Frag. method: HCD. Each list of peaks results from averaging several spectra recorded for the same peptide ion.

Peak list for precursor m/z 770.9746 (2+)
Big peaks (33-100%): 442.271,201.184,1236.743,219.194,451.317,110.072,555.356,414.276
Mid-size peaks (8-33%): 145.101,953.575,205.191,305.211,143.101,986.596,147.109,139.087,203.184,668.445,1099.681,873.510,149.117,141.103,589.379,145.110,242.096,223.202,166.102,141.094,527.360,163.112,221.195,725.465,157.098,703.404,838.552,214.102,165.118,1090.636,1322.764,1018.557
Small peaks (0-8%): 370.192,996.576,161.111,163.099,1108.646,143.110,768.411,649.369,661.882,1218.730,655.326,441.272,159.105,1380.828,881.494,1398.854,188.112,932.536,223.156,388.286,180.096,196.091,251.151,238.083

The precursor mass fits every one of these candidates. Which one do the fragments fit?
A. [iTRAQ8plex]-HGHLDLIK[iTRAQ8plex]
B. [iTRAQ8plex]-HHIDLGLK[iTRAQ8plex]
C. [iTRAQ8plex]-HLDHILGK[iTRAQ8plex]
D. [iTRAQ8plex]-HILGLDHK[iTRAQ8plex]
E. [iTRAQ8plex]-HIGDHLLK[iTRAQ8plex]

Selected: D, [iTRAQ8plex]-HILGLDHK[iTRAQ8plex].

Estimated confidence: almost certain, 99%
Peak identities:
m/z 451.32: y(1) +K[iTRAQ8plex]
m/z 703.40: y(3) +DH
m/z 873.51: y(5) +GL
m/z 986.60: y(6) +L
m/z 1099.68: y(7) +I
m/z 442.27: b(1) +[iTRAQ8plex]-H
m/z 555.36: b(2) +I
m/z 668.45: b(3) +L
m/z 725.47: b(4) +G
m/z 838.55: b(5) +L
m/z 953.58: b(6) +D
m/z 1090.64: b(7) +H
m/z 414.28: a(1)
m/z 527.36: a(2)
m/z 110.07: immonium H
m/z 305.21: tag ion